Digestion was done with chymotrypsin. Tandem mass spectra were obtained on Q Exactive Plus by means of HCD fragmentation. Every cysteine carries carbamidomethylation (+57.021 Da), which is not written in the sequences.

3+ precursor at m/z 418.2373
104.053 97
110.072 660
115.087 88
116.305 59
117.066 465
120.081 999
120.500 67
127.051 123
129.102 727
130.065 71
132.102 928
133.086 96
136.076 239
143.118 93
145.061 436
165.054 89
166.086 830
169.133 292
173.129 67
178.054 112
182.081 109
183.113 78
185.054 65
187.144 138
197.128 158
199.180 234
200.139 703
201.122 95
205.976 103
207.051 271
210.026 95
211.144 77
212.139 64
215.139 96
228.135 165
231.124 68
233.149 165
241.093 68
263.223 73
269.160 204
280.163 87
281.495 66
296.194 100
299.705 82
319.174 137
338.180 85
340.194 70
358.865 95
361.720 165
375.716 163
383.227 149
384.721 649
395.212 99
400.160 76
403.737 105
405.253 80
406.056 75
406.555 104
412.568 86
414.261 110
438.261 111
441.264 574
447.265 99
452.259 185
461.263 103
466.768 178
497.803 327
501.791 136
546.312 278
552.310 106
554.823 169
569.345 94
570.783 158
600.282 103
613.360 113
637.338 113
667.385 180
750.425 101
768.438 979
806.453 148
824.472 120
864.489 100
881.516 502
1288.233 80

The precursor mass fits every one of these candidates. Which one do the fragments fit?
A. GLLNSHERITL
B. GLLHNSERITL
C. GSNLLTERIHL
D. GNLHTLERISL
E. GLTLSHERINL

Candidate C, GSNLLTERIHL. Matched ions (b and y): 4 for A, 2 for B, 10 for C, 1 for D and 1 for E.

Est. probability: 99%
Fragment matches: H immonium (110.072) | a2 (117.066) | b2-H2O (127.051) | y1 (132.102) | b2 (145.061) | LT-CO internal (187.144) | LT-H2O internal (197.128) | NL-CO internal (200.139) | LT internal (215.139) | NL internal (228.135) | b3-H2O (241.093) | y2 (269.160) | y6-H2O²⁺ (375.716) | y6²⁺ (384.721) | prec-NH3³⁺ (412.568) | y7²⁺ (441.264) | y8²⁺ (497.803) | y9-NH3²⁺ (546.312) | y9²⁺ (554.823) | y5 (667.385) | y6-H2O (750.425) | y6 (768.438) | y7-NH3 (864.489) | y7 (881.516)